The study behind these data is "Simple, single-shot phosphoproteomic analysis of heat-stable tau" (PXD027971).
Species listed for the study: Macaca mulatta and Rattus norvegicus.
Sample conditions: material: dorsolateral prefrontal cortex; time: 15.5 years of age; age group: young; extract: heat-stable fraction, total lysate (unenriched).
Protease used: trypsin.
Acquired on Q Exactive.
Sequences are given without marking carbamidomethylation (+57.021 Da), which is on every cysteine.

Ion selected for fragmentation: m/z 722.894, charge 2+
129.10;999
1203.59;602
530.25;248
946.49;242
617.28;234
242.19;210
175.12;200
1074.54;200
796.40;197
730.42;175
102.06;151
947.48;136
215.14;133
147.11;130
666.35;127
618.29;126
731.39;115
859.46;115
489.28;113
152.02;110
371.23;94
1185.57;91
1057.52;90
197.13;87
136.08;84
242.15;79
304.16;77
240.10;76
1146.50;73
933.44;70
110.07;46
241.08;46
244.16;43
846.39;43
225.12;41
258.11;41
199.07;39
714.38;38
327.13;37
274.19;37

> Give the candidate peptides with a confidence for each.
{"LKQ[Deamidated]QSELQSQVR": "99%"}

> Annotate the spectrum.
ion	m/z
y1	175.12
y2	274.19
y4	489.28
y6	730.42
y7	859.46
y8	946.49
y9	1074.54
y10	1203.59
y11++	666.35
b2	242.19
b3	371.23
y9-NH3	1057.52
y10-H2O	1185.57
precursor-NH3++	714.38
internal LQ	242.15
internal Q[Deamidated]Q	258.11
immonium E	102.06

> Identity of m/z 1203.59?
At m/z 1203.59: y10, corresponding to the last 10 residues (QQSELQSQVR), charge 1+.

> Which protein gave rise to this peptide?
LIM and SH3 domain protein 1 (Lasp1, Q99MZ8, Rattus norvegicus), residues 74 to 85; the same sequence is also encoded elsewhere (other genes: 2).

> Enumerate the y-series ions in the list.
y1, y2, y4, y6, y7, y8, y9, y10 and y11.